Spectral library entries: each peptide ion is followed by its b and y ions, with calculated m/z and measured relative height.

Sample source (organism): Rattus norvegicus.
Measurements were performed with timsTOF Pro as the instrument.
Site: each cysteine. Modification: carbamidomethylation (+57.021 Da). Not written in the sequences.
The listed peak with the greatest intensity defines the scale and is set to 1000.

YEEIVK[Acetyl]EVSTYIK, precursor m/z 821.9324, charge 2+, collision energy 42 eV
#1 mz=260.197 int=250 y2
#2 mz=293.113 int=570 b2
#3 mz=422.156 int=1000 b3
#4 mz=423.260 int=137 y3
#5 mz=524.308 int=324 y4
#6 mz=535.240 int=664 b4
#7 mz=611.340 int=961 y5
#8 mz=634.308 int=332 b5
#9 mz=710.408 int=535 y6
#10 mz=804.414 int=270 b6
#11 mz=839.451 int=840 y7
#12 mz=933.456 int=86 b7
#13 mz=1009.556 int=918 y8
#14 mz=1032.525 int=180 b8
#15 mz=1108.625 int=305 y9
#16 mz=1119.557 int=82 b9
#17 mz=1221.709 int=258 y10
#18 mz=1350.751 int=211 y11
#19 mz=1479.794 int=113 y12

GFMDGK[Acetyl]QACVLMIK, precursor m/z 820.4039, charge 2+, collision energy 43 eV
#1 mz=260.197 int=745 y2
#2 mz=336.138 int=814 b3
#3 mz=391.237 int=480 y3
#4 mz=451.165 int=745 b4
#5 mz=504.321 int=500 y4
#6 mz=508.186 int=294 b5
#7 mz=603.390 int=765 y5
#8 mz=678.292 int=1000 b6
#9 mz=763.420 int=588 y6
#10 mz=806.350 int=637 b7
#11 mz=834.458 int=647 y7
#12 mz=877.387 int=402 b8
#13 mz=962.516 int=921 y8
#14 mz=1037.418 int=490 b9
#15 mz=1132.622 int=774 y9
#16 mz=1189.643 int=441 y10
#17 mz=1304.670 int=726 y11
#18 mz=1380.611 int=618 b12
#19 mz=1435.711 int=98 y12

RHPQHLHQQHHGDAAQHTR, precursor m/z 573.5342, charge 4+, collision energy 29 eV
#1 mz=294.167 int=462 b2
#2 mz=328.672 int=812 b5++
#3 mz=428.207 int=858 y8++
#4 mz=496.736 int=792 y9++
#5 mz=519.279 int=519 b4
#6 mz=693.325 int=1000 y12++
#7 mz=798.385 int=472 y7
#8 mz=1257.583 int=255 y11

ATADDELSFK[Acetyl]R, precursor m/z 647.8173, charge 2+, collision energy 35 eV
#1 mz=345.224 int=727 y2
#2 mz=359.156 int=653 b4
#3 mz=474.183 int=322 b5
#4 mz=492.293 int=405 y3
#5 mz=579.325 int=1000 y4
#6 mz=603.226 int=545 b6
#7 mz=692.409 int=496 y5
#8 mz=716.310 int=636 b7
#9 mz=821.452 int=388 y6
#10 mz=936.479 int=810 y7
#11 mz=1051.505 int=438 y8
#12 mz=1122.543 int=223 y9
#13 mz=1223.590 int=421 y10

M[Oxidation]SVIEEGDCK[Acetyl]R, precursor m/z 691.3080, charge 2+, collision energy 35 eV
#1 mz=235.075 int=393 b2
#2 mz=334.143 int=378 b3
#3 mz=345.224 int=117 y2
#4 mz=447.227 int=435 b4
#5 mz=505.255 int=257 y3
#6 mz=576.270 int=238 b5
#7 mz=620.282 int=42 y4
#8 mz=677.304 int=1000 y5
#9 mz=705.312 int=393 b6
#10 mz=762.334 int=201 b7
#11 mz=806.346 int=318 y6
#12 mz=935.389 int=981 y7
#13 mz=1048.473 int=150 y8
#14 mz=1147.541 int=201 y9
#15 mz=1207.497 int=168 b10
#16 mz=1234.573 int=201 y10

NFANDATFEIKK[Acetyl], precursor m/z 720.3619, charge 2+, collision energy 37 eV
#1 mz=262.119 int=394 b2
#2 mz=317.218 int=387 y2
#3 mz=333.156 int=1000 b3
#4 mz=430.302 int=387 y3
#5 mz=447.199 int=366 b4
#6 mz=559.345 int=183 y4
#7 mz=562.226 int=253 b5
#8 mz=633.263 int=444 b6
#9 mz=706.413 int=549 y5
#10 mz=807.461 int=866 y6
#11 mz=878.498 int=584 y7
#12 mz=881.379 int=430 b8
#13 mz=993.525 int=303 y8
#14 mz=1010.421 int=359 b9
#15 mz=1107.568 int=416 y9
#16 mz=1123.505 int=641 b10
#17 mz=1178.605 int=225 y10

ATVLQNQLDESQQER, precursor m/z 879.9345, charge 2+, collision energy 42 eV
#1 mz=272.160 int=729 b3
#2 mz=304.162 int=475 y2
#3 mz=385.245 int=672 b4
#4 mz=432.220 int=565 y3
#5 mz=513.303 int=1000 b5
#6 mz=627.346 int=361 b6
#7 mz=647.311 int=410 y5
#8 mz=755.405 int=320 b7
#9 mz=776.353 int=574 y6
#10 mz=868.489 int=394 b8
#11 mz=891.380 int=697 y7
#12 mz=983.516 int=615 b9
#13 mz=1004.464 int=410 y8
#14 mz=1112.558 int=246 b10
#15 mz=1132.523 int=188 y9
#16 mz=1246.566 int=328 y10
#17 mz=1374.624 int=74 y11

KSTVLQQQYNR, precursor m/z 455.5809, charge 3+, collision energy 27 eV
#1 mz=416.250 int=312 b4
#2 mz=418.704 int=494 y6++
#3 mz=452.225 int=400 y3
#4 mz=529.334 int=344 b5
#5 mz=580.284 int=1000 y4
#6 mz=657.393 int=456 b6
#7 mz=708.342 int=919 y5
#8 mz=785.452 int=131 b7
#9 mz=836.401 int=538 y6
#10 mz=913.510 int=381 b8

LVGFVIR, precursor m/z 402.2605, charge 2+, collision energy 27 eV
#1 mz=387.271 int=145 y3
#2 mz=417.250 int=57 b4
#3 mz=534.340 int=122 y4
#4 mz=591.361 int=1000 y5
#5 mz=690.430 int=312 y6

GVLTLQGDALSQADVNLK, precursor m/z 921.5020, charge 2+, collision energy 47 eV
#1 mz=260.197 int=493 y2
#2 mz=270.181 int=399 b3
#3 mz=371.229 int=1000 b4
#4 mz=374.240 int=426 y3
#5 mz=473.308 int=676 y4
#6 mz=484.313 int=372 b5
#7 mz=588.335 int=406 y5
#8 mz=659.372 int=169 y6
#9 mz=784.420 int=155 b8
#10 mz=787.431 int=419 y7
#11 mz=855.457 int=412 b9
#12 mz=874.463 int=284 y8
#13 mz=987.547 int=169 y9
#14 mz=1055.573 int=270 b11
#15 mz=1058.584 int=189 y10
#16 mz=1173.611 int=608 y11
#17 mz=1230.632 int=500 y12
#18 mz=1358.691 int=358 y13
#19 mz=1471.775 int=297 y14

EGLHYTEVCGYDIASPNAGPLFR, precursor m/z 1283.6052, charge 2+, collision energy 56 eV
#1 mz=600.278 int=556 b5
#2 mz=701.325 int=1000 b6
#3 mz=958.510 int=716 y9
#4 mz=1029.548 int=259 y10
#5 mz=1142.632 int=358 y11